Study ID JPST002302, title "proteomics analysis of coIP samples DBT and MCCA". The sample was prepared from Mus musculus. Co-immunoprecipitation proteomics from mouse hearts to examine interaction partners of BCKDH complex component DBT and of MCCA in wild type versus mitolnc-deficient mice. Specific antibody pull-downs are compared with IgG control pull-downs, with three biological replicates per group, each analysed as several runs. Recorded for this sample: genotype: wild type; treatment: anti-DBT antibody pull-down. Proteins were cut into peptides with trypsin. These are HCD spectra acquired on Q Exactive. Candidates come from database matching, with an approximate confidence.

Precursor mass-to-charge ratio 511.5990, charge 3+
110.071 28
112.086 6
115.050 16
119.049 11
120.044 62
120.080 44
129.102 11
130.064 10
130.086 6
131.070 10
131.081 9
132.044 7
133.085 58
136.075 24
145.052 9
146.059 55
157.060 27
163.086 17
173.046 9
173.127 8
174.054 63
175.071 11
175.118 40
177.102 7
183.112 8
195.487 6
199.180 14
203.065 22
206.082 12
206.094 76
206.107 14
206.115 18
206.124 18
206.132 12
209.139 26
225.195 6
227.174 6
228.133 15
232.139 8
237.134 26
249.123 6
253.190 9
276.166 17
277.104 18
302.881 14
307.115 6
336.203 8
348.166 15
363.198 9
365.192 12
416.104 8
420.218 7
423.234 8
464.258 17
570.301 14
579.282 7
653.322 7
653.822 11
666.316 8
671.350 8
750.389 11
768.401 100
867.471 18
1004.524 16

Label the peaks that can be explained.
y1 +R at 175.12; y3 +TF at 423.23; y4 +F at 570.30; y5 +T at 671.35; y6 +P at 768.40; y7 +V at 867.47; y8 +H at 1004.52; b2 +SD at 203.07; b6 at 666.32; y6-18 at 750.39; a2 at 175.07; internal-VHV at 336.20; internal-QVH at 365.19; internal-VQVH at 464.26; Imm-H at 110.07; Imm-R-17 at 112.09; Imm-F at 120.08

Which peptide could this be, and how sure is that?
SDVQVHVPTFTFR [confident]

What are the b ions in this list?
b2 and b6.

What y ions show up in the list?
y1, y3, y4, y5, y6, y7 and y8.

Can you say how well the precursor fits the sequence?
m/z (calc) = 511.6001; error = -2.1 ppm.